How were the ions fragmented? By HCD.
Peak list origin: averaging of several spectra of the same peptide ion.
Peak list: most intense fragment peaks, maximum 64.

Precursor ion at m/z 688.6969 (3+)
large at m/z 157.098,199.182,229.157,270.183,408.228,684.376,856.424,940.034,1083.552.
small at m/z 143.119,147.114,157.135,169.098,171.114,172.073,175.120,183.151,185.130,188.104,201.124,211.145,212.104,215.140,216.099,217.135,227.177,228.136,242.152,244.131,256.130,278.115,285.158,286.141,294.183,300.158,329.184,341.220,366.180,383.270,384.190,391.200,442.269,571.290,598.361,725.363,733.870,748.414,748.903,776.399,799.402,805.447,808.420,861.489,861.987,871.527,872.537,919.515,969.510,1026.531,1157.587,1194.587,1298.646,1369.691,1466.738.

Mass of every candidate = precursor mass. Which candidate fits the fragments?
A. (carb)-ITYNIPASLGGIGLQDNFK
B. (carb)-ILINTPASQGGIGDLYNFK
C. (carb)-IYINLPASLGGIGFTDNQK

B, peptide (carb)-ILINTPASQGGIGDLYNFK. Compare the matched b and y ions: 4 for A, 18 for B and 2 for C.

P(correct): 0.99
Ions assigned: 143.119 int(GI-CO), 147.114 y(1), 157.098 b(1), 169.098 int(PA), 171.114 int(GI), 188.104 int(NT-CO), 199.182 int(LI-CO), 216.099 int(NT), 227.177 int(LI), 228.136 int(IN), 256.130 int(PAS), 270.183 b(2), 278.115 int(YN), 285.158 int(GGIG), 286.141 int(IGD), 294.183 y(2), 329.184 int(INT), 341.220 int(LIN), 383.270 b(3), 384.190 int(NTPA), 391.200 y(3)-NH3, 408.228 y(3), 442.269 int(LINT), 571.290 y(4), 598.361 b(5), 684.376 y(5), 725.363 y(14)-NH3^2+, 733.870 y(14)^2+, 799.402 y(6), 856.424 y(7), 969.510 y(8), 1026.531 y(9), 1083.552 y(10), 1194.587 y(11)-NH3, 1298.646 y(12), 1369.691 y(13), 1466.738 y(14)